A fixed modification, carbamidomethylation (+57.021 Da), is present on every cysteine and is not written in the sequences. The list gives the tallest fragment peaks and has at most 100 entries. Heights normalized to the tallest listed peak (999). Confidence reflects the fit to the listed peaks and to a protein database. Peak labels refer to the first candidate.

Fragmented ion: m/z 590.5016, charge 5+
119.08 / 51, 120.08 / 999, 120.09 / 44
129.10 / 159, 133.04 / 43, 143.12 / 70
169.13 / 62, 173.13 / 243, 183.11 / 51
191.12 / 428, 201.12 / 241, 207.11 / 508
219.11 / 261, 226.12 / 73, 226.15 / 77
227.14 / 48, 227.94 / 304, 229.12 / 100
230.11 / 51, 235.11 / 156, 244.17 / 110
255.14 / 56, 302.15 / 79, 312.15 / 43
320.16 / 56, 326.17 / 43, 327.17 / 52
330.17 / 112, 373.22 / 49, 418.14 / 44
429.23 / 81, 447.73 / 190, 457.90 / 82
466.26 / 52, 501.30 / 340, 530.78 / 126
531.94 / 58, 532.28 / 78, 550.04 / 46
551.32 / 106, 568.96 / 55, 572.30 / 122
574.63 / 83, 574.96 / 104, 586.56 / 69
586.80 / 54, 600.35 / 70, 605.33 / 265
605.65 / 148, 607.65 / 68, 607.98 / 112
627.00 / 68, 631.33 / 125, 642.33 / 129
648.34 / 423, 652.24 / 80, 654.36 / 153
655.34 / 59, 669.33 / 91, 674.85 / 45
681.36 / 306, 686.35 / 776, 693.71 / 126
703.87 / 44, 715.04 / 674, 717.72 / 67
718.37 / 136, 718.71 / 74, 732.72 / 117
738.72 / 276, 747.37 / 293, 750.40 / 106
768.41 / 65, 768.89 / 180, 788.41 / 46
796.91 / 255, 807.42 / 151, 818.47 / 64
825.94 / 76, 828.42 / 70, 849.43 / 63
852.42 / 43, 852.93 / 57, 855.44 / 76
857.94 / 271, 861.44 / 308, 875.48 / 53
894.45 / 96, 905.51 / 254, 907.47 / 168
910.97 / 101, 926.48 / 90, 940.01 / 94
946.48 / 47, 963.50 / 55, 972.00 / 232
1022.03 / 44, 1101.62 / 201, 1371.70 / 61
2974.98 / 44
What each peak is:
532.28 y4
669.33 y5 +H
894.45 y7 +PQ
447.73 y7^2
703.87 y11^2
747.37 y12^2 +S
796.91 y13^2 +V
861.44 y14^2 +E
574.63 y14^3
910.97 y15^2 +V
607.65 y15^3
946.48 y16^2 +A
631.33 y16^3
230.11 b2 +TQ
429.23 b7^2
852.42 y14-H2O^2
852.93 y14-NH3^2
574.96 y14^3 iso1
607.98 y15^3 iso1
Putative peptide: TQKEIEQEAAVEVSQLRDPQHDLER (0.90)
PTMs: none | Molecular formula: C123H202N38O46 | Monoisotopic mass: 2947.4635 Da | Backbone bonds with an ion: 11 of 24 | Protein match: Cytochrome b-c1 complex subunit Rieske, mitochondrial (UQCRFS1, G5BL47) | Protein positions: 180-204 | Neutral mass: 2947.472 Da | Order not fixed by the main ion series: T1-Q2, K3-Q7, E8-A9, Q15-D18, P19-Q20, D22-R25

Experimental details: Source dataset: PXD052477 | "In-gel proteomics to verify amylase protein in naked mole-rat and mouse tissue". The study's record names Mus musculus and Heterocephalus glaber. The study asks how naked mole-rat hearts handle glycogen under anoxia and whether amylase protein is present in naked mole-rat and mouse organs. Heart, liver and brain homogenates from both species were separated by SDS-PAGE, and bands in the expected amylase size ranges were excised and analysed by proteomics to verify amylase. The digest was prepared with trypsin. Acquired on Orbitrap Exploris 480 with HCD.